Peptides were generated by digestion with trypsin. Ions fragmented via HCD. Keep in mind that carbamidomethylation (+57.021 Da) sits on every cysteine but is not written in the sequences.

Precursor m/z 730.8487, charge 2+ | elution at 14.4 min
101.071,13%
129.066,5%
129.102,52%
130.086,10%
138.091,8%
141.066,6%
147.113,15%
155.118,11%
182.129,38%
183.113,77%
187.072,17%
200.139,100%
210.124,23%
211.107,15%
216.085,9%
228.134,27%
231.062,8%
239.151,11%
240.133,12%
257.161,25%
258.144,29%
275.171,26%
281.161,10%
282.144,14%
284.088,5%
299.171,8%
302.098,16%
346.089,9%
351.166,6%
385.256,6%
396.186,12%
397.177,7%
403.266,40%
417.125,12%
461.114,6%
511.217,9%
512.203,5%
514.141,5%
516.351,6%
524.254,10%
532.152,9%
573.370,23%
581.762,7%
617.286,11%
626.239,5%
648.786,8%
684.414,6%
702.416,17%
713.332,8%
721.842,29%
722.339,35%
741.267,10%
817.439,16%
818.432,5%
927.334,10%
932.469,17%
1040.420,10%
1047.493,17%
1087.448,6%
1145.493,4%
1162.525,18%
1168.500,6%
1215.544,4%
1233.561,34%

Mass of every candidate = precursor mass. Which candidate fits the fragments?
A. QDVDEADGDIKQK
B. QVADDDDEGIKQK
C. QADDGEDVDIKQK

Candidate B. Counting the matched b and y ions gives 4 for A, 16 for B and 4 for C.

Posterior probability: 99%
Peak identities: a1 101.071, y1-18 129.102, y1-17 130.086, y1 147.113, int(AD) 187.072, a2 200.139, b2-18 210.124, b2-17 211.107, b2 228.134, int(DD) 231.062, y2-18 257.161, y2-17 258.144, y2 275.171, b3-18 281.161, b3-17 282.144, b3 299.171, int(ADD) 302.098, int(DDD) 346.089, y3-18 385.256, b4-18 396.186, b4-17 397.177, y3 403.266, int(ADDD) 417.125, int(DDDD) 461.114, b5-18 511.217, b5-17 512.203, y4 516.351, y9^2+ 524.254, y5 573.370, y10^2+ 581.762, y11^2+ 617.286, b6-18 626.239, b12-18^2+ 648.786, y6 702.416, precursor-18^2+ 721.842, precursor-17^2+ 722.339, b7-18 741.267, y7 817.439, b9-18 927.334, y8 932.469, b10-18 1040.420, y9 1047.493, y10-17 1145.493, y10 1162.525, b11-18 1168.500, y11-18 1215.544, y11 1233.561